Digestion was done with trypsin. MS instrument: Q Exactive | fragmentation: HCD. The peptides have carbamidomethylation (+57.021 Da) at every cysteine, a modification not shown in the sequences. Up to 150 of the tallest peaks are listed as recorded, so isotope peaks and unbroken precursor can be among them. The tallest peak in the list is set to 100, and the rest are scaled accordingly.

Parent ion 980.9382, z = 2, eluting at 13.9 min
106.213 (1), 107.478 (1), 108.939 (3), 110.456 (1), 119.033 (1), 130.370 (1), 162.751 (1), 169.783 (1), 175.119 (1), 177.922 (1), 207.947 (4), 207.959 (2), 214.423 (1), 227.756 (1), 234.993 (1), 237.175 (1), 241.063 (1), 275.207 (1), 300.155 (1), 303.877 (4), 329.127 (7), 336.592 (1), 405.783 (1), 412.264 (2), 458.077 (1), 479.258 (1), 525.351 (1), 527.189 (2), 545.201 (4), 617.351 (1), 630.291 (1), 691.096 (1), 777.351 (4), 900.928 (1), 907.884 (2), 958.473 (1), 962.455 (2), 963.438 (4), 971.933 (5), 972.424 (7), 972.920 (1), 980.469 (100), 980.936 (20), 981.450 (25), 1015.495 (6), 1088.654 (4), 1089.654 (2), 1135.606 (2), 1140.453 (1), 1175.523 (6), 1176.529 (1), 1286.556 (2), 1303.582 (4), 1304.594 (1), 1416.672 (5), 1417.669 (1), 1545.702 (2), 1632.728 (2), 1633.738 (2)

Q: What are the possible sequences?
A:
1. CPASEIQCGSGECIHKK (prob. 99%)

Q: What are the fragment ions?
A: 275.21: y2; 412.26: y3; 525.35: y4; 958.47: y8; 1015.50: y9; 1175.52: y10; 1303.58: y11; 1416.67: y12; 1545.70: y13; 1632.73: y14; 900.93: y16^2+; 329.13: b3; 545.20: b5; 907.88: b16^2+; 1286.56: y11-NH3; 527.19: b5-H2O; 971.93: precursor-H2O^2+; 972.42: precursor-NH3^2+; 980.94: precursor^2+; 972.92: precursor-NH3^2+ isotope; 1176.53: y10 isotope; 1304.59: y11 isotope; 1417.67: y12 isotope; 1633.74: y14 isotope